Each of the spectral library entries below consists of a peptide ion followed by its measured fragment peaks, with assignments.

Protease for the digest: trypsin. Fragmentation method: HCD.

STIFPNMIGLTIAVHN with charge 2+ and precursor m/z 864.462
120.0809 14 Imm-F
138.0912 5
143.1177 3
147.1124 4
158.0808 26
171.0767 14 b(2)-H2O
175.1190 5
176.0919 7
185.1292 3 int(IA)
189.0871 16 b(2)
201.0866 3
201.1230 4
212.1029 33 int(PN)
233.1654 3
237.1346 4 int(VH)
240.1344 3
246.1549 6
256.1649 4
270.1198 45 y(2)
274.1034 6
284.1604 99 b(3)-H2O
284.1910 6
296.1975 4
302.1715 45 b(3)
343.1422 28 int(PNM)
359.1709 4 int(FPN)
369.1877 12 y(3)
421.2457 14 a(4)
440.2252 15 y(4)
449.2415 20 b(4)
456.2271 16 int(PNMI)
490.2076 4
499.3271 7
513.2408 3
553.3104 5 y(5)
640.3442 43 y(12)(2+)
654.3559 14 y(6)
657.3956 4
713.8773 20 y(13)(2+)
714.3766 30 y(13)(2+)+i
727.3888 5
756.3539 4
767.4417 4 y(7)
786.4430 6
791.3805 5 b(7)
808.4333 4
824.4601 49 y(8)
840.1964 3
861.1659 3
887.8137 4
901.0002 4
936.5167 4
937.5468 22 y(9)
965.5204 6
1000.5428 4
1010.5649 5
1068.5883 6 y(10)
1147.6246 5
1182.6327 10 y(11)
1262.6686 5 y(12)-NH3
1279.6827 100 y(12)
1426.7343 5
1427.7509 6
1595.2776 4
How sure: firm, 99%

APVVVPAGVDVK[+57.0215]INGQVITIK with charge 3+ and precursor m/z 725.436
169.0971 38 b(2)
169.1334 14 int(PV-CO)
171.1491 6 int(VV-CO)
175.1191 5
197.1284 20 int(PV)
199.1442 6 int(VV)
214.1550 18
226.1187 9 int(PAG)
240.1709 5 a(3)
242.1494 10
250.1545 5 b(3)-H2O
260.1967 8 y(2)
262.0566 11
268.1655 37 b(3)
296.1966 25 int(PVV)
297.1943 10
325.1871 7 int(VPAG)
339.2386 18 a(4)
361.2444 13 y(3)
367.2334 38 b(4)
395.2658 9 int(PVVV)
438.3074 14 a(5)
440.2140 17 int(PAGVD)
466.3022 20 b(5)
539.2823 6 int(PAGVDV)
568.8065 5
578.2510 7
608.3345 4
618.3393 6
635.4050 8
635.8985 5
684.6987 16
693.3947 4
695.3515 6
702.0918 6
716.4046 6
716.9010 7
728.4009 9
728.9030 10
771.4596 6
784.9449 5
837.4801 4
855.0021 85 y(16)(2+)
855.5023 100 y(16)(2+)+i
872.5243 11 y(8)
901.8030 4
904.5383 18 y(17)(2+)
905.0387 27 y(17)(2+)+i
906.9754 5
909.9463 7
910.4238 7
916.4941 8
935.4902 7
954.0718 13 y(18)(2+)
966.4739 10
966.9762 15
985.6036 11 y(9)
1004.1088 8
1023.0245 5
1050.5334 6
1170.7135 6 y(10)
1235.6716 5
1269.7758 6
1384.8138 7 y(12)
How sure: good, 90%

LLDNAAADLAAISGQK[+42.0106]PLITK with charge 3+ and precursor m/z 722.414
157.1335 5 int(LA-CO)
183.1490 12 int(PL-CO)
185.1284 5 int(LA)
186.0873 6 int(NA)
199.1803 22 a(2)
201.1232 6 int(IS)
211.1440 21 int(PL)
227.1752 11 b(2)
230.1500 7 y(2)-H2O
248.1603 44 y(2)
273.1194 8 int(SGQ)
290.1458 6
299.1706 7 int(QK[+42.0106])
300.1531 7 int(ADL)
301.1143 9 int(DNA)
324.2278 10 int(PLI)
342.2026 6 b(3)
355.1237 6
356.1920 11 int(GQK[+42.0106])
361.2435 17 y(3)
371.1922 7 int(AADL)
372.1504 5 int(DNAA)
381.2498 10 int(K[+42.0106]PL)
414.1935 6
442.2320 7
443.2308 15
449.2372 9
482.2604 6
484.7559 23
507.3025 10 y(9)(2+)
510.2517 7 b(5)-NH3
513.2662 6
520.2762 10
527.2797 12 b(5)
539.2418 5
563.8459 8 y(10)(2+)
571.3815 100 y(5)
581.2903 9 b(6)-NH3
598.3173 8 b(6)
652.3303 8 b(7)-NH3
653.3687 8
669.3510 6 b(7)
671.2938 6
741.4878 28 y(6)
742.3398 6
766.4587 8
767.3441 10
784.3824 38 b(8)
813.3693 7
852.5348 5
855.4180 7
869.5507 9 y(7)
880.4340 10 b(9)-NH3
897.4674 22 b(9)
926.5772 59
951.4785 9 b(10)-NH3
968.5063 24 b(10)
995.5928 6 y(9)-H2O
996.5828 6
1013.6001 95 y(9)
1022.5189 11 b(11)-NH3
1039.5415 33 b(11)
1126.6829 18 y(10)
1197.7219 10 y(11)
How sure: good, 90%

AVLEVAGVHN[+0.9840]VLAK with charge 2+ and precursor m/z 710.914
102.0556 11 Imm-E
110.0720 12 Imm-H
118.0326 97
126.0918 12
129.1027 48 y(1)-H2O
130.0867 11 y(1)-NH3
133.0322 17
138.0917 62
143.1183 49 a(2)
147.1131 18 y(1)
155.1181 9
157.1339 26
171.1132 54 b(2)
185.1288 23
187.0904 13
201.1239 100 y(2)-NH3
202.0827 42
215.1395 13
218.1505 15 y(2)
222.0258 29
228.1353 8 int(VAG)
229.1183 9
233.0958 9
243.1343 41
250.0572 87
252.0537 9
253.0941 9
258.1086 7
259.0922 7
284.1972 30 b(3)
299.1722 11
300.1562 8 int(EVA)
300.1918 42
314.1714 10
315.1672 26
323.1283 7
331.2345 7 y(3)
342.2020 14 int(VLE)
352.1602 7 int(VHN[+0.9840])
354.1755 8
385.2471 9 a(4)
411.2249 15
413.2403 29 b(4)
430.3020 11 y(4)
443.2163 8
444.0818 11
480.2203 9
512.3102 7 b(5)
545.3312 11 y(5)
569.3198 8 y(11)(2+)
579.2905 14
625.8615 15 y(12)(2+)
642.3052 8
682.3901 21 y(6)
692.3862 8
771.3498 9
791.9291 13
792.4301 18
838.4821 26 y(8)
848.4736 11
909.5192 38 y(9)
977.5648 10
1008.5872 22 y(10)
1137.6263 15 y(11)
How sure: firm, 99%